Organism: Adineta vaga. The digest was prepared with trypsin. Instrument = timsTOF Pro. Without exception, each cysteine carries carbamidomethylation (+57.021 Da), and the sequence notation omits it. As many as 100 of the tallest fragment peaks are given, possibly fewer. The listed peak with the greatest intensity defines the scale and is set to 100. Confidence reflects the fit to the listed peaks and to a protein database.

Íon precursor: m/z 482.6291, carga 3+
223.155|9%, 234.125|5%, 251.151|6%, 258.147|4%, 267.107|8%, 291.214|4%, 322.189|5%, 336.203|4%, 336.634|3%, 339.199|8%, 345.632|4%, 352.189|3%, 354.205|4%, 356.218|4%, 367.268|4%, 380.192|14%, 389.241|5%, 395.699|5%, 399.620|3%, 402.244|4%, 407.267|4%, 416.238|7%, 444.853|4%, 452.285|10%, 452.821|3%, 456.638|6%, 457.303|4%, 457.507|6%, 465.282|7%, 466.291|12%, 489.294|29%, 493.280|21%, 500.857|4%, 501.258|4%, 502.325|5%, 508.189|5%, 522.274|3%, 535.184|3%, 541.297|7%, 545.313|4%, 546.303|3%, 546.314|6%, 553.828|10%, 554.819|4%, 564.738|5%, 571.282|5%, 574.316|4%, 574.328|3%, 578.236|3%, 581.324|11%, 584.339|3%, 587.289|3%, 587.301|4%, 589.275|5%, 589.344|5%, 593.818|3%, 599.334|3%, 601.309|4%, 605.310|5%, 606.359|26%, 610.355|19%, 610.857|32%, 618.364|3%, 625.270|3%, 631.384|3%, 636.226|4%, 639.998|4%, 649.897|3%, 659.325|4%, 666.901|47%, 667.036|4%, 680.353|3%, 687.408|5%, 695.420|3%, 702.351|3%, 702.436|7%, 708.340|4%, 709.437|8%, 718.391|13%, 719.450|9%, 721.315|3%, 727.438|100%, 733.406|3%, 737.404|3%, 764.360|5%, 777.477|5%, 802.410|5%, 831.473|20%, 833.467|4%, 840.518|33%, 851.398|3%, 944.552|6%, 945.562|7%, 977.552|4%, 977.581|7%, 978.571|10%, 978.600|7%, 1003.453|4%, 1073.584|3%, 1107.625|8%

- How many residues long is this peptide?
  Its length is 12 residues.

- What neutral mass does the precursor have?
  Mass (neutral) 1444.865 Da, computed as (m/z − 1.00728) × 3.

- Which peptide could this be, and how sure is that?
  LLIEHLPQIIEK
Estimated confidence: very high

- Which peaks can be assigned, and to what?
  [(389.241, "y3+"), (502.325, "y4+"), (727.438, "y6+"), (840.518, "y7+"), (977.581, "y8+"), (489.294, "y8++"), (610.355, "y10++"), (666.901, "y11++"), (606.359, "b5+"), (719.450, "b6+"), (944.552, "b8+"), (258.147, "y2-H2O+"), (356.218, "internal LIE"), (380.192, "internal IEH"), (452.285, "internal LPQI"), (493.280, "internal LIEH")]

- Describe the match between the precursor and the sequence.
  We calculate m/z 482.6291, so the error is +0.1 ppm.